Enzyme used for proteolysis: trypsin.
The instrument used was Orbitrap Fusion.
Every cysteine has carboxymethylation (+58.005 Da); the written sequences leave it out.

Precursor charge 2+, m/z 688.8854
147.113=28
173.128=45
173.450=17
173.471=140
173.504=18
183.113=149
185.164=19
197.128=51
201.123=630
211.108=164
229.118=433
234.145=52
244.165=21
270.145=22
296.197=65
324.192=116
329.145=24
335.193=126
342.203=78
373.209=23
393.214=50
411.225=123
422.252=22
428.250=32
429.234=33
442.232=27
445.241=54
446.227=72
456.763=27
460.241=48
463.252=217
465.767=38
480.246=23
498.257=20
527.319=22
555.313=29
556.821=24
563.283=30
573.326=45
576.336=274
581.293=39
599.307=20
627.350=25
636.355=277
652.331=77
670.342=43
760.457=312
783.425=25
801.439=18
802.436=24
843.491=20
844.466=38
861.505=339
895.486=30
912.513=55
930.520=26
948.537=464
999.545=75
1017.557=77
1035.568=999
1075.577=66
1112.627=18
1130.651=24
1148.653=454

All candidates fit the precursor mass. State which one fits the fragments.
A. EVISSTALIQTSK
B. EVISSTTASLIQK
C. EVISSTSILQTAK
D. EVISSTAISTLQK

EVISSTALIQTSK, listed as A.

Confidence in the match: 99%
Marked peaks: y1 +K 147.113, y2 +S 234.145, y3 +T 335.193, y4 +Q 463.252, y5 +I 576.336, y7 +AL 760.457, y8 +T 861.505, y9 +S 948.537, y10 +S 1035.568, y11 +I 1148.653, b2 +EV 229.118, b3 +I 342.203, b4 +S 429.234, b8 801.439, y4-H2O 445.241, y4-NH3 446.227, y8-H2O 843.491, y8-H2O++ 422.252, y9-H2O 930.520, y9-H2O++ 465.767, y10-H2O 1017.557, y11-H2O 1130.651, b2-H2O 211.108, b3-H2O 324.192, b4-H2O 411.225, b5-H2O 498.257, b6-H2O 599.307, b7-H2O 670.342, b8-H2O 783.425, a2 201.123, int. STAL 373.209